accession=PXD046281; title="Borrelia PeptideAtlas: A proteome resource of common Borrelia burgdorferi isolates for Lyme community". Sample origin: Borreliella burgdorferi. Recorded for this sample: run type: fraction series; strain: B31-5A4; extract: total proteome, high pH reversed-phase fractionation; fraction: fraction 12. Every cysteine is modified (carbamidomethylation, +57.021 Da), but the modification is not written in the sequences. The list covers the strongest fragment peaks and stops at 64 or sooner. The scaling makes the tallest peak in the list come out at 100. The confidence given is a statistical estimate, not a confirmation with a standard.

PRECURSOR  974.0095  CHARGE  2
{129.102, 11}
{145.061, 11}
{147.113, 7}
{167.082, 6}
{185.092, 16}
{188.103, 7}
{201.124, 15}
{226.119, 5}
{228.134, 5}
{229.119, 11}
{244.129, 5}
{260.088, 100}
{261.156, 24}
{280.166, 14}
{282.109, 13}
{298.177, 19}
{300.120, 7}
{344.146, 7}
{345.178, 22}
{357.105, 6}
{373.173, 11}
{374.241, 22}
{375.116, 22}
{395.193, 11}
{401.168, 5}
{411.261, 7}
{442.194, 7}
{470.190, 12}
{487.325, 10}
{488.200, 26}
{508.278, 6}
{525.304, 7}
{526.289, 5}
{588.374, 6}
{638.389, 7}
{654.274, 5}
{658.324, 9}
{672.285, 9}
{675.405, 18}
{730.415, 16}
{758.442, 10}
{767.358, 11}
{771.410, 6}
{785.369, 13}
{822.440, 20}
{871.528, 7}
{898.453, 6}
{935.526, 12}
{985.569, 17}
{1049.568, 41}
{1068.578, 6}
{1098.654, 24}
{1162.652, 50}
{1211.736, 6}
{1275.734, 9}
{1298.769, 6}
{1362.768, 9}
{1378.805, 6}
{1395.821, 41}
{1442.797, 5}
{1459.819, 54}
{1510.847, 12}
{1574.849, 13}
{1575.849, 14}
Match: SGDIDPSIINLM[+15.9949]STILNK - near certain
Elemental formula: C83H143N21O30S | Theoretical neutral mass: 1946.0030 Da | Mass error: +0.7 ppm | Cleavages seen: 16 of 17
Annotation:
{129.102, 11} [y1-H2O]
{145.061, 11} [b2]
{147.113, 7} [y1]
{167.082, 6} [internal PS-H2O]
{185.092, 16} [internal PS]
{188.103, 7} [n/a]
{201.124, 15} [internal SI]
{226.119, 5} [n/a]
{228.134, 5} [internal IN]
{229.119, 11} [internal DI]
{244.129, 5} [y2-NH3]
{260.088, 100} [b3]
{261.156, 24} [y2]
{280.166, 14} [internal PSI-H2O]
{282.109, 13} [internal DPS-H2O]
{298.177, 19} [internal PSI]
{300.120, 7} [internal DPS]
{344.146, 7} [internal DID]
{345.178, 22} [a4]
{357.105, 6} [n/a]
{373.173, 11} [b4]
{374.241, 22} [y3]
{375.116, 22} [n/a]
{395.193, 11} [n/a]
{401.168, 5} [internal GDID]
{411.261, 7} [internal PSII]
{442.194, 7} [n/a]
{470.190, 12} [b5-H2O]
{487.325, 10} [y4]
{488.200, 26} [b5]
{508.278, 6} [n/a]
{525.304, 7} [internal PSIIN]
{526.289, 5} [n/a]
{588.374, 6} [y5]
{638.389, 7} [internal PSIINL]
{654.274, 5} [b7-H2O]
{658.324, 9} [n/a]
{672.285, 9} [b7]
{675.405, 18} [y6]
{730.415, 16} [y13(2+)]
{758.442, 10} [y7-CH4SO]
{767.358, 11} [b8-H2O]
{771.410, 6} [n/a]
{785.369, 13} [b8]
{822.440, 20} [y7]
{871.528, 7} [y8-CH4SO]
{898.453, 6} [b9]
{935.526, 12} [y8]
{985.569, 17} [y9-CH4SO]
{1049.568, 41} [y9]
{1068.578, 6} [n/a]
{1098.654, 24} [y10-CH4SO]
{1162.652, 50} [y10]
{1211.736, 6} [y11-CH4SO]
{1275.734, 9} [y11]
{1298.769, 6} [y12-CH4SO]
{1362.768, 9} [y12]
{1378.805, 6} [n/a]
{1395.821, 41} [y13-CH4SO]
{1442.797, 5} [y13-NH3]
{1459.819, 54} [y13]
{1510.847, 12} [y14-CH4SO]
{1574.849, 13} [y14]
{1575.849, 14} [y14 iso1]